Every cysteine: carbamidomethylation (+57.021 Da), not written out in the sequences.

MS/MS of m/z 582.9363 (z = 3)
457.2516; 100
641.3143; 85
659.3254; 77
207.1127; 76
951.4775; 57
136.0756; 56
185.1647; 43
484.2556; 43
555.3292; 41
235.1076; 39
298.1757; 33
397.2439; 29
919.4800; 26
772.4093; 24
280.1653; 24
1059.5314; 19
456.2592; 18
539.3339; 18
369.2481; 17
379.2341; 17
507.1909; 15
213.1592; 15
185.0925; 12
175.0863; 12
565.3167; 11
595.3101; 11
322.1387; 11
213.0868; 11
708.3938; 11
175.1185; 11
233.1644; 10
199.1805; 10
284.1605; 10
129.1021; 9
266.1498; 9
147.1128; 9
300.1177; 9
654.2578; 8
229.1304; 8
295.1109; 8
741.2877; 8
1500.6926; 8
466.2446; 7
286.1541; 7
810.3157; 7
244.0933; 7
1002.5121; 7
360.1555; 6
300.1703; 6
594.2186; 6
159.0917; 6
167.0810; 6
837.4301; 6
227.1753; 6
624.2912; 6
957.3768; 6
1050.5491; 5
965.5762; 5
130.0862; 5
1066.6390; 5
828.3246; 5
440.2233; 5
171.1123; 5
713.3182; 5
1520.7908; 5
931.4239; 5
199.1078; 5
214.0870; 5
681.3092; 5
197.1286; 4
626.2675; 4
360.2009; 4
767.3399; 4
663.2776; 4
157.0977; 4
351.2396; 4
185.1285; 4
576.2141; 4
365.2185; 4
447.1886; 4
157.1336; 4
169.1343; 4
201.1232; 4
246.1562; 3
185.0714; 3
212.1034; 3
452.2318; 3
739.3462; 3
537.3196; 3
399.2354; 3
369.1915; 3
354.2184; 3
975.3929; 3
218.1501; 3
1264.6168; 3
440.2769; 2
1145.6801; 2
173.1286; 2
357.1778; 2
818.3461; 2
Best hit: AYSPDFM[Oxidation]FIW[Oxidation]PNAR - 0.90
Modifications: oxidation on M7 and oxidation on W10
Formula: C82H111N19O22S
Precursor mass error: -0.1 ppm
Matched intensity: 40%
Residues whose order the peaks leave open: A1-Y2, P4-M7
Explained peaks: 175.1185 y1, 246.1562 y2, 360.2009 y3, 457.2516 y4, 229.1304 y4++, 659.3254 y5, 772.4093 y6, 919.4800 y7, 235.1076 b2, 322.1387 b3, 828.3246 b7, 975.3929 b8, 440.2233 y4-NH3, 1002.5121 y8-CH4SO, 1264.6168 y10-CH4SO, 663.2776 b6-H2O, 810.3157 b7-H2O, 957.3768 b8-H2O, 207.1127 a2, 300.1177 int(SPD), 360.1555 int(PDF), 447.1886 int(SPDF), 507.1909 int(PDFM[Oxidation]), 654.2578 int(PDFM[Oxidation]F), 767.3399 int(PDFM[Oxidation]FI), 136.0756 imm. Y, 159.0917 imm. W

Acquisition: The sample analysed here came from Arabidopsis thaliana. Experimental condition: strain: Col-0; material: root; treatment: biotin 150 µM, 1 h; extract: streptavidin pull-down of biotinylated proteins. Proteolysis was carried out with trypsin. Instrument for these spectra: Q Exactive HF. Processing: isotope clusters collapsed and converted to charge 1; other peaks left as measured.